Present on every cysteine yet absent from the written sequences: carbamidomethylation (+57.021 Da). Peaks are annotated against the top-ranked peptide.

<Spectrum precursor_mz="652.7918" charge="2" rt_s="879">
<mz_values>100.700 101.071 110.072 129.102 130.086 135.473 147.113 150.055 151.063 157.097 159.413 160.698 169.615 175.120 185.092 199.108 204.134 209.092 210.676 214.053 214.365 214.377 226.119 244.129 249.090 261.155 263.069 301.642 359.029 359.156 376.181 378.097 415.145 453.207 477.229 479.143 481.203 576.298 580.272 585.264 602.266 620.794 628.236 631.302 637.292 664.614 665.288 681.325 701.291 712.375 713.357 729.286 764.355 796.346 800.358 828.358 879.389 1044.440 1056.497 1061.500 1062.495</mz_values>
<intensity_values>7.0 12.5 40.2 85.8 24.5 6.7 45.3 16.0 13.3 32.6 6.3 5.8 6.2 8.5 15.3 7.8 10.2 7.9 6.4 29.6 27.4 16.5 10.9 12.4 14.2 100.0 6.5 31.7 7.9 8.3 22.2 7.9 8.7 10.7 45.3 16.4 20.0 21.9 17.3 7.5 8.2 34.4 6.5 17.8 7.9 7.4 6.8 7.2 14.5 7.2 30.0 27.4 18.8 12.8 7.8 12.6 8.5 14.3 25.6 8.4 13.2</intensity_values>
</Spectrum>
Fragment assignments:
* 110.072 = imm H
* 129.102 = y1-H2O
* 130.086 = y1-NH3
* 147.113 = y1
* 185.092 = b2-CH4SO
* 244.129 = y2-NH3
* 249.090 = b2
* 261.155 = y2
* 263.069 = int. M[+15.9949]D
* 359.156 = y3-NH3
* 376.181 = y3
* 378.097 = int. M[+15.9949]DD
* 415.145 = b4-CH4SO
* 453.207 = int. HVTN[+0.9840]
* 477.229 = y4
* 479.143 = b4
* 481.203 = int. DDLH
* 576.298 = y5
* 602.266 = y10++
* 620.794 = parent-CH4SO++
* 665.288 = b6-CH4SO
* 701.291 = a6
* 713.357 = y6
* 729.286 = b6
* 764.355 = b7-CH4SO
* 800.358 = a7
* 828.358 = b7
* 1056.497 = y9
Sequences that fit: {"TM[+15.9949]DDLHVTN[+0.9840]NK": "near certain"}
Theoretical neutral mass: 1303.5714 Da | Matched intensity: 63% | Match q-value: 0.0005 | From protein: Lumican (lum.S, A0A974DB16) | Position in protein: 151-161 | Species: Xenopus laevis | Order not fixed by the main ion series: none

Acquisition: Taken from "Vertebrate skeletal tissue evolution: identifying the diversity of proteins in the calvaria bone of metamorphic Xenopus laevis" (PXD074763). This sample is of Xenopus laevis origin. Conditions of this sample: material: calvaria bone (frontoparietal); time: stage NF60 (metamorphic tadpole). Digestion was done with trypsin. The measurements used Q Exactive HF-X as the mass spectrometer and HCD for fragmentation.